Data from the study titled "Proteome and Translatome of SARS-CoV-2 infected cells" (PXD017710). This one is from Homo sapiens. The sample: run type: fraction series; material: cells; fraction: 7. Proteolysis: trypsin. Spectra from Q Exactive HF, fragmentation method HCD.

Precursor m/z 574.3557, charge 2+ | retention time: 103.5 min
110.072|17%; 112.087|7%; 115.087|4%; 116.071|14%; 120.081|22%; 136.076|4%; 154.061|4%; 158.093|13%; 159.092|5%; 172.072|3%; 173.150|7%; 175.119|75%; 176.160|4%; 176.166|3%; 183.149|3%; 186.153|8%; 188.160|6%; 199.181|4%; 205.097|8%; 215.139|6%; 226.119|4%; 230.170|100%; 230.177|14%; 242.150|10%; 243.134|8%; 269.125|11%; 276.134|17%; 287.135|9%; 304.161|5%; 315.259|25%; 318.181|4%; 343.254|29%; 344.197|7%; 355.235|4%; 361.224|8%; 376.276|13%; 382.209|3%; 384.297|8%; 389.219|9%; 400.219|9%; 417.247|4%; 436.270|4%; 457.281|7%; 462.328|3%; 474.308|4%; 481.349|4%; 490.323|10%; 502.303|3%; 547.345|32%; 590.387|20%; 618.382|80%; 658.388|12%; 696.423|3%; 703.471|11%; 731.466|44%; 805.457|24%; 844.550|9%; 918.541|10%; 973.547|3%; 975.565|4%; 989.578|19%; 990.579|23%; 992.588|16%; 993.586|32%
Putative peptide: (+229.16)-LFGALLER - 99%
Mods: a TMT 6/10/11-plex tag on the N-terminus
Calculated mass: 1146.6964 Da
Explained intensity: 67%
Taxon: Homo sapiens
Precursor neutral mass: 1146.697 Da
Assigned peaks:
mz,ion
112.087,imm. R-17
120.081,imm. F
158.093,y1-17
175.119,y1
205.097,internal FG
215.139,internal LE-28
230.170,intact tag
242.150,internal GAL
243.134,internal LE
276.134,internal FGA
287.135,y2-17
304.161,y2
315.259,a1
343.254,b1
355.235,internal GALL
389.219,internal FGAL
400.219,y3-17
417.247,y3
462.328,a2
490.323,b2
547.345,b3
590.387,a4
618.382,b4
658.388,y6
703.471,a5
731.466,b5
805.457,y7
844.550,b6